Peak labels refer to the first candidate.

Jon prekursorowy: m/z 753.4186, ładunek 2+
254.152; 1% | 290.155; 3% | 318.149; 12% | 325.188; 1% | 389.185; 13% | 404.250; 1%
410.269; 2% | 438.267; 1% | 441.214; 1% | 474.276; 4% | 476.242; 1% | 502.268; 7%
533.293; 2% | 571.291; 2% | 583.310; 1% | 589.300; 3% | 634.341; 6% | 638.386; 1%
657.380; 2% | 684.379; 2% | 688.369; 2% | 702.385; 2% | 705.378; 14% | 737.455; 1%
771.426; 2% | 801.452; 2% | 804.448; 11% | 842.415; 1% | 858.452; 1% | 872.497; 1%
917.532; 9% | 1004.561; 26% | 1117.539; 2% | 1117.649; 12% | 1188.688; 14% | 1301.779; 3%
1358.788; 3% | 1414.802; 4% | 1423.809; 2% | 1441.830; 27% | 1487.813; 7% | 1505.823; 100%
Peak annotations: y3 (404.25), y4 (533.29), y5 (634.34), y6 (705.38), y7 (804.45), y8 (917.53), y9 (1004.56), y10 (1117.65), y11 (1188.69), y12 (1301.78), y13 (1358.79), b3 (318.15), b4 (389.19), b5 (502.27), b6 (589.30), b7 (702.39), b8 (801.45), b9 (872.50), b3-CH4SO (254.15), b4-CH4SO (325.19), b6-H2O (571.29), b7-CH4SO (638.39), b7-H2O (684.38), b8-CH4SO (737.46), a3 (290.16), a5 (474.28), parent (1505.82)
Sequence: M[Oxidation]GLAISLVATEKEK (confident, 99%)
Theoretical neutral mass: 1504.8171 Da
Precursor mass error: +3.7 ppm
Explained intensity: 82%
Protein match: ATP-dependent RNA helicase DDX1 (Ddx1, Q91VR5)
Species: Mus musculus
Measured neutral mass: 1504.823 Da
Residues whose order the peaks leave open: K12-K14

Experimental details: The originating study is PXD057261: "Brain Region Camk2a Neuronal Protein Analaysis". Derived from Mus musculus. Conditions of this sample: extract: BONCAT-labelled protein enrichment (DBCO beads). Enzyme used for proteolysis: trypsin. Mass spectrometer: timsTOF Pro.